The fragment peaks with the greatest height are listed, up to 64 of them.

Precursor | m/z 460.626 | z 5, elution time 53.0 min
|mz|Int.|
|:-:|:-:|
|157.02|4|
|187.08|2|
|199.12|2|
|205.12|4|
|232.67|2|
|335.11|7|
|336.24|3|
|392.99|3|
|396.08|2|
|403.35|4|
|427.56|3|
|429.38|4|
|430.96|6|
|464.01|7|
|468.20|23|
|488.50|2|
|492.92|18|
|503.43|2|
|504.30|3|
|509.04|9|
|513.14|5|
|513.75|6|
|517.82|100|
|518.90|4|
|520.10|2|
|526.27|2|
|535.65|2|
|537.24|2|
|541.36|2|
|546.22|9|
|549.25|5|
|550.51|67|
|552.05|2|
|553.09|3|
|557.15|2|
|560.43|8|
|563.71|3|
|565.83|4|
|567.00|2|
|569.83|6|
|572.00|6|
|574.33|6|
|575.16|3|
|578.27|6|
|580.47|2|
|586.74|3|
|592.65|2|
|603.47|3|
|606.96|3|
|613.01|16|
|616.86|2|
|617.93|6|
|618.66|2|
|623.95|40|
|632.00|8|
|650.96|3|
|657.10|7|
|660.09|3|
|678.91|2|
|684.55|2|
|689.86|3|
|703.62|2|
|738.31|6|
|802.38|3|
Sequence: TMVVHEKPDDLGRGGNEESTK (prob. 0.99)
Mods: none
Explained intensity: 37%
Bond coverage: 5 of 20
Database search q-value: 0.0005
Precursor neutral mass: 2298.094 Da
Explained peaks: 335.11 is y_3 | 464.01 is y_4 | 517.82 is y_10 2+ | 632.00 is y_12 2+ | 430.96 is b_4 | 509.04 is y_10-NH3 2+ or y_10-H2O 2+ | 623.95 is y_17 3+ or b_11-H2O 2+

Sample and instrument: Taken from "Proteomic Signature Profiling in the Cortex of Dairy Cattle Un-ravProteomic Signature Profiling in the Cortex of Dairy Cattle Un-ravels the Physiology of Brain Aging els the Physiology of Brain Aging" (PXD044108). Sample species: Bos taurus. Conditions of this sample: material: brain cortex; health: healthy; treatment: aged (16-24 years). The digest was prepared with trypsin. The fragmentation method was CID, and the measurements were made on LTQ Orbitrap. MS2 resolution: low (0.5 m/z tolerance).